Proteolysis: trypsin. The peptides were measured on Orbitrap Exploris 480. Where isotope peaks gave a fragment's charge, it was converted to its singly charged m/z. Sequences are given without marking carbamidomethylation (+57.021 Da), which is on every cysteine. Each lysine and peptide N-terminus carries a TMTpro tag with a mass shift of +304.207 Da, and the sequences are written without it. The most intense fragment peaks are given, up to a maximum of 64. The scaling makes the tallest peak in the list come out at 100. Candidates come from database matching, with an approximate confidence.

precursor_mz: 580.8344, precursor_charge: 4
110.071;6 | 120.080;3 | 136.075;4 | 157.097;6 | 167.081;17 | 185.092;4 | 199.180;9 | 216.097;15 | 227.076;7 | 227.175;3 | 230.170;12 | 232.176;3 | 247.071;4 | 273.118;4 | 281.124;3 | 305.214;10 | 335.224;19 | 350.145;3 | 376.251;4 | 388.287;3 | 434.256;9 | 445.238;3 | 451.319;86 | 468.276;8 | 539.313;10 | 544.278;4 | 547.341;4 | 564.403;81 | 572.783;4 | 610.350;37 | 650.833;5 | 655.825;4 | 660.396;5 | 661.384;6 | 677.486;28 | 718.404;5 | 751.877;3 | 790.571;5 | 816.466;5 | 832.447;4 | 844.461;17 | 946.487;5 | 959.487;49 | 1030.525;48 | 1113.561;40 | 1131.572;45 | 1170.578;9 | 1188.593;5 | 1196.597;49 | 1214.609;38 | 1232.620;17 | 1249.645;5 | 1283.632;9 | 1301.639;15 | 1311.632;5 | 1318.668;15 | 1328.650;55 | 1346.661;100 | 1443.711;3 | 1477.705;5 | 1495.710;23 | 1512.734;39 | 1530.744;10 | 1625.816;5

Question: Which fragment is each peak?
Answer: 110.071 -> immonium H | 136.075 -> immonium Y | 157.097 -> int(PS-CO) | 167.081 -> int(PS-H2O) | 185.092 -> int(PS) | 199.180 -> int(LI-CO) | 216.097 -> int(TN) | 227.175 -> int(LI) | 305.214 -> cleaved tag | 350.145 -> int(PHD) | 376.251 -> b1 | 451.319 -> y1 | 539.313 -> b2 | 564.403 -> y2 | 610.350 -> b3 | 677.486 -> y3 | 790.571 -> y4 | 816.466 -> a5 | 844.461 -> b5 | 959.487 -> b6 | 1030.525 -> b7 | 1113.561 -> b8-H2O | 1131.572 -> b8 | 1214.609 -> b9-H2O | 1232.620 -> b9 | 1318.668 -> a10 | 1328.650 -> b10-H2O | 1346.661 -> b10 | 1443.711 -> b11 | 1512.734 -> b12-H2O | 1530.744 -> b12 | 1625.816 -> b13-H2O

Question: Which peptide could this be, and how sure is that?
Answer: AYAPHDATTNPSLILK 0.99

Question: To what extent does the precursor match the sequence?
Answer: Error in ppm: +0.1 (calculated m/z 580.8344).

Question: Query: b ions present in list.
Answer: b1, b2, b3, b5, b6, b7, b8, b9, b10, b11 and b12.

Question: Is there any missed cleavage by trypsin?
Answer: None were missed.

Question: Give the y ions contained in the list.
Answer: y1, y2, y3 and y4.